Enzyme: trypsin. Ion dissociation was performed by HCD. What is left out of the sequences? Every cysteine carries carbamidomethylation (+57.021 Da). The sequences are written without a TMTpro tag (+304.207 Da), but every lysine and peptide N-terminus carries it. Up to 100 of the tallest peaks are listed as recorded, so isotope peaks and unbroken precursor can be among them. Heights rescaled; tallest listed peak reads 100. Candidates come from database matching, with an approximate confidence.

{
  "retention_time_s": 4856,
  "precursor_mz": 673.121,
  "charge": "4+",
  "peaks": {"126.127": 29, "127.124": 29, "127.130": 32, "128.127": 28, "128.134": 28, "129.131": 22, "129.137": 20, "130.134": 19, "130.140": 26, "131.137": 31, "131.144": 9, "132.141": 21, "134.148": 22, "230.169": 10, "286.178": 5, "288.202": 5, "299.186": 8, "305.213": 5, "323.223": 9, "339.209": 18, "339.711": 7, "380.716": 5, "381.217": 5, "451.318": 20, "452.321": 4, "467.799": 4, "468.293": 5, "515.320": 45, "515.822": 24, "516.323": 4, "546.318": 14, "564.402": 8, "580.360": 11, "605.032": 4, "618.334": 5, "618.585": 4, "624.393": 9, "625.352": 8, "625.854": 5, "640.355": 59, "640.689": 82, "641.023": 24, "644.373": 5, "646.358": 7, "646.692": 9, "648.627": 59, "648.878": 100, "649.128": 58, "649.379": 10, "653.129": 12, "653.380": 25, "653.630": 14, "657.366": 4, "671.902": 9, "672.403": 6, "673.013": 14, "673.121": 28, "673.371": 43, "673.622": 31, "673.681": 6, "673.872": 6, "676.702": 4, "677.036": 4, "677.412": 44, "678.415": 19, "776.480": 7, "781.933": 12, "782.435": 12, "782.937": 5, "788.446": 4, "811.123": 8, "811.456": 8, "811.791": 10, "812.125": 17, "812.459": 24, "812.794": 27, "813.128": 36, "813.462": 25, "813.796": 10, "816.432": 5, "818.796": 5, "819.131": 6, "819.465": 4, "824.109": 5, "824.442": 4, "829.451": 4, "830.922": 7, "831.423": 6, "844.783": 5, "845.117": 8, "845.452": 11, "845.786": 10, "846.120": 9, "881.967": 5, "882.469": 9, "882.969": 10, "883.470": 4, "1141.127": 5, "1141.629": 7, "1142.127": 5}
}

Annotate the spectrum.
mz,ion
451.318,y1
564.402,y2
776.480,y4
515.320,y6++
829.451,y12++
830.922,b9++
467.799,b3-H3PO4++
625.352,b6-H3PO4++
781.933,b9-H3PO4++
648.627,precursor-H3PO4++++
673.121,precursor++++
305.213,whole tag
126.127,reporter ion
127.124,reporter ion
127.130,reporter ion
128.127,reporter ion
128.134,reporter ion
129.131,reporter ion
129.137,reporter ion
130.134,reporter ion
130.140,reporter ion
131.137,reporter ion
131.144,reporter ion
132.141,reporter ion
134.148,reporter ion
452.321,y1 M+1
515.822,y6++ M+1
516.323,y6++ M+2
625.854,b6-H3PO4++ M+1
648.878,precursor-H3PO4++++ M+1
649.128,precursor-H3PO4++++ M+2
649.379,precursor-H3PO4++++ M+3
673.371,precursor++++ M+1
673.622,precursor++++ M+2
673.872,precursor++++ M+3
782.435,b9-H3PO4++ M+1
782.937,b9-H3PO4++ M+2
831.423,b9++ M+1

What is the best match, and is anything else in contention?
KQS(+79.97)EADLAEPRPDLK [almost certain]

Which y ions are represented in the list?
y1, y2, y4, y6 and y12.